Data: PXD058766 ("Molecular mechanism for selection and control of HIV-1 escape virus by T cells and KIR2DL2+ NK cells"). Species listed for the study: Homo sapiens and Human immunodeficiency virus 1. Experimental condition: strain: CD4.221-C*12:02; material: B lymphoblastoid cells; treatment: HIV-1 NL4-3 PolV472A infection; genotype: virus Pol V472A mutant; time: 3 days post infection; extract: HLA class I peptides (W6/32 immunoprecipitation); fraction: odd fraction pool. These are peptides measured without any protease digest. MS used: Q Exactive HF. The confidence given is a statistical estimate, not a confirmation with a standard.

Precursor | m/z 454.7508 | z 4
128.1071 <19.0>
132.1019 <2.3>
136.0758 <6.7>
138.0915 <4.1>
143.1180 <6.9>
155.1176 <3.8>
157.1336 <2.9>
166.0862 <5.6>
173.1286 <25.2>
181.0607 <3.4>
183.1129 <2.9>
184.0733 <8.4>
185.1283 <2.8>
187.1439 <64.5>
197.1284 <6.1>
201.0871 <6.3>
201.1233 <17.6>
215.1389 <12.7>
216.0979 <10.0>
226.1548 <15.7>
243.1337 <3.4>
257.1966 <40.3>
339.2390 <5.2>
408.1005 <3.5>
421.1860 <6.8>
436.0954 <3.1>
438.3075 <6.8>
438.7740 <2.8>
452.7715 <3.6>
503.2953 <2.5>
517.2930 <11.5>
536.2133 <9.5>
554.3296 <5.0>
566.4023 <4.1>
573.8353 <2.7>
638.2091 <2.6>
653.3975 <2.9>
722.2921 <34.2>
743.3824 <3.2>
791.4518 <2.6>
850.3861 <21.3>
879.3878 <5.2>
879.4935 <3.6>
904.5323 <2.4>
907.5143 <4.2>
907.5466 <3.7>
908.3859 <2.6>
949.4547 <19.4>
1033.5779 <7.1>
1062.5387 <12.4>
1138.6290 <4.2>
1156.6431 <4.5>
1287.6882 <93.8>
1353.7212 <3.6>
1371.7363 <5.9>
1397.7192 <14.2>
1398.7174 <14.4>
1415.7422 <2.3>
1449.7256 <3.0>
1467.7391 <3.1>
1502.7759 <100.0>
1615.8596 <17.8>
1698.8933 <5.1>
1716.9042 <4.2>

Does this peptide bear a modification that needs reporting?
No modification to report.

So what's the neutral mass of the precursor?
That works out to 1814.974 Da: (m/z − 1.00728) × 4.

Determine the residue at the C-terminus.
It is methionine (M).

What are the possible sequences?
VTLSQPKIVKWDRDM (99%)

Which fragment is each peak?
y12 = 1502.7759; y10 = 1287.6882; TL-CO internal = 187.1439; y5 = 722.2921; a2 = 173.1286; y6 = 850.3861; y7 = 949.4547; y13 = 1615.8596; b2 = 201.1233; PK internal = 226.1548; y11-NH3 = 1398.7174; TL internal = 215.1389; y8 = 1062.5387; SQ internal = 216.0979; y4 = 536.2133; PKIV internal = 438.3075; y3 = 421.1860; TL-H2O internal = 197.1284; PKI internal = 339.2390; y14-H2O = 1698.8933; y14 = 1716.9042; PKIVK internal = 566.4023; y12-NH3++ = 743.3824; b2-H2O = 183.1129; y11 = 1415.7422